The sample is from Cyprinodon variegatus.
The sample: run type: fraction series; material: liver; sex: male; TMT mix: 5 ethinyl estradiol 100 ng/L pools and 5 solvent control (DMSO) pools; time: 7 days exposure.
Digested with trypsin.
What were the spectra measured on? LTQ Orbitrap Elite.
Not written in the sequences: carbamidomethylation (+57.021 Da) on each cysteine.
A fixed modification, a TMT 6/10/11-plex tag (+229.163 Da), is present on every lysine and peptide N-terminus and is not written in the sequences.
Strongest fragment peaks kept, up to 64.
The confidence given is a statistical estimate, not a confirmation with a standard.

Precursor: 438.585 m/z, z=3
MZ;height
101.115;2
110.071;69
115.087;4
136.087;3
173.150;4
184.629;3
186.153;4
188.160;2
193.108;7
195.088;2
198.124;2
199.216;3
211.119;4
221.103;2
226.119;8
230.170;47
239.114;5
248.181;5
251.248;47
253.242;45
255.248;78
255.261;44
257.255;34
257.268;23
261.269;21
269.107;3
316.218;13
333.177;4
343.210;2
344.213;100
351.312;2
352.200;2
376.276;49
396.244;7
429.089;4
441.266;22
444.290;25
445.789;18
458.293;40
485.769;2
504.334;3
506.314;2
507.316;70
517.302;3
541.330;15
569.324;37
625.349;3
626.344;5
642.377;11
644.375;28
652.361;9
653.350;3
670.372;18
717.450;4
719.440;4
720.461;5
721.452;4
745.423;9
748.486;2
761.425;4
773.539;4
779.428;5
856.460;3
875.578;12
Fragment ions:
imm. H 110.071
PQ-CO internal 198.124
TH-CO internal 211.119
TH-H2O internal 221.103
PQ internal 226.119
tag ion 230.170
TH internal 239.114
HM internal 269.107
a1 316.218
b1 344.213
y1 376.276
b2 441.266
y6^2 485.769
y2 507.316
a3 541.330
b3 569.324
a4 642.377
y3 644.375
b4-H2O 652.361
b4-NH3 653.350
b4 670.372
y4 745.423
y5-NH3 856.460
Top hit: NPQTHMK
ID confidence: confident
Elemental formula: C51[13C]8H98N14[15N]2O15S
Monoisotopic mass: 1312.7327 Da
Matched intensity: 52%
Backbone bonds with an ion: 6 of 6